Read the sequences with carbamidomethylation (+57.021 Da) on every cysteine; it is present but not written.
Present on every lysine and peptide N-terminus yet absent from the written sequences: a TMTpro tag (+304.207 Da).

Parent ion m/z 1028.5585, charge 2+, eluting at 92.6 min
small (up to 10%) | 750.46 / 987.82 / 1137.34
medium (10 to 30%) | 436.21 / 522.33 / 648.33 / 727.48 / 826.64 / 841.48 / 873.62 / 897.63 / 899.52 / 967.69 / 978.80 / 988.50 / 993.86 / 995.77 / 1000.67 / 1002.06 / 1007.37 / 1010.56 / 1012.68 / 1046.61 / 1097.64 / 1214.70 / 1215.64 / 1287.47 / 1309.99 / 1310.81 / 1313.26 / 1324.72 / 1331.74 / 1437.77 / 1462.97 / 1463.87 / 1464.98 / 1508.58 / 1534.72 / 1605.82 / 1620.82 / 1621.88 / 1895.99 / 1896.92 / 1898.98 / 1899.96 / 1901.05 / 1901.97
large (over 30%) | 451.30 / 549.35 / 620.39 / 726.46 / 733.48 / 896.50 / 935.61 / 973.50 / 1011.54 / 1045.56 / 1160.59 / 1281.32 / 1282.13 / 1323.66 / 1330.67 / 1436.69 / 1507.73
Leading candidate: MLAIYDGFDGFAK
Reliability: 99%
PTMs: only the fixed ones | Elemental formula: C84[13C]14H148N16[15N]4O25S | Error: +1.4 ppm | Explained intensity: 64% | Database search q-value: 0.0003 | Protein match: ATP-dependent 6-phosphofructokinase, platelet type (PFKP, Q01813) | Taxon: Homo sapiens | Order taken from the database: G10-F11
Labelled peaks: b1 at 436.21, y1 at 451.30, y2 at 522.33, b2 at 549.35, b3 at 620.39, y4 at 726.46, y4 M+1 at 727.48, b4 at 733.48, y5 at 841.48, b5 at 896.50, b5 M+1 at 897.63, y6 at 988.50, b6 at 1011.54, b6 M+1 at 1012.68, y7 at 1045.56, y7 M+1 at 1046.61, y8 at 1160.59, b8 at 1215.64, y9 at 1323.66, y9 M+1 at 1324.72, b9 at 1330.67, b9 M+1 at 1331.74, y10 at 1436.69, y10 M+1 at 1437.77, y11 at 1507.73, y11 M+1 at 1508.58, b11 at 1534.72, b12 at 1605.82, y12 at 1620.82, y12 M+1 at 1621.88

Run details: Sampled organism(s): Homo sapiens. Recorded for this sample: material: retina (macular punch inferior to fovea); mixed in multiplex: post-mortem interval 12 h and 18 h, 7 donors; fraction: high pH fraction 32% acetonitrile. Protease used: trypsin. MS2 spectra: CID, acquired on Orbitrap Eclipse. Expect fragment mass errors of up to 0.5 m/z.